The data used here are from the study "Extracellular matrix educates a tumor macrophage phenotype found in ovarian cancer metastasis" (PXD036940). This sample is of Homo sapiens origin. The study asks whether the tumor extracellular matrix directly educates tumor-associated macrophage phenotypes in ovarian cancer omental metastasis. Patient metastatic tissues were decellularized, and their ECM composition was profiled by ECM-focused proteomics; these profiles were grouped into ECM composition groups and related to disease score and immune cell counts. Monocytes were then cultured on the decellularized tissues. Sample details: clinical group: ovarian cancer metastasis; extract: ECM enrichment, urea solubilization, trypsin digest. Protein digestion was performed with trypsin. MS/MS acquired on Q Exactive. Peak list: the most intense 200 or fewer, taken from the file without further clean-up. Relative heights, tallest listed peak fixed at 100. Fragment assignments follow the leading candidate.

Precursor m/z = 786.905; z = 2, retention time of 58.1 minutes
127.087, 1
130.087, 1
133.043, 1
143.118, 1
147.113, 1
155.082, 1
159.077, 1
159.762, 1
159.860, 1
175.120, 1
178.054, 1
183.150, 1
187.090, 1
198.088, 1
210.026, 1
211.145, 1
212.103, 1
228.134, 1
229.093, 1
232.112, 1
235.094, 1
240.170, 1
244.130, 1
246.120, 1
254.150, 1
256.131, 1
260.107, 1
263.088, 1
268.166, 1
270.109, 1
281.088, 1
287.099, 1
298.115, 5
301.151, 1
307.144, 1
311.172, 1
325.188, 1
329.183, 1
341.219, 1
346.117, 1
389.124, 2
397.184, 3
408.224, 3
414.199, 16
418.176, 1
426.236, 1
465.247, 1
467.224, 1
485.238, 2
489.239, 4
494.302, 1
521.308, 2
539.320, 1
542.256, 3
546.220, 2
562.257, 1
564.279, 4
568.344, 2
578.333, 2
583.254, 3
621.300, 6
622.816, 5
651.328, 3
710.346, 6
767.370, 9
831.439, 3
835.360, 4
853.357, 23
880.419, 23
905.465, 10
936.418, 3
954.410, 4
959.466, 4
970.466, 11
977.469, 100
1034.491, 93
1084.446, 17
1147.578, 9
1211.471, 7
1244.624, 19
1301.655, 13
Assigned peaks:
y_11	977.469
y_12	1034.491
y_10	880.419
y_14	1244.624
y_15	1301.655
y_13	1147.578
y_14^2+	622.816
y_11-H2O	959.466
y_11^2+	489.239
b_5-H2O	408.224
y_15^2+	651.328
b_7-H2O	578.333
b_6-H2O	521.308
int(PI-CO)	183.150
int(GPI)	268.166
b_5	426.236
b_4-H2O	311.172
int(GPIG)	325.188
b_6	539.320
int(GP)	155.082
int(TGP)	256.131
b_4	329.183
a_2	143.118
b_3-H2O	254.150
int(PI)	211.145
int(GP-CO)	127.087
y_1	147.113
int(TG)	159.077
y_1-NH3	130.087
Top hit: GLTGPIGPPGPAGAN(-17.03)GEK - very weak, 35% or something else - moderate, 65%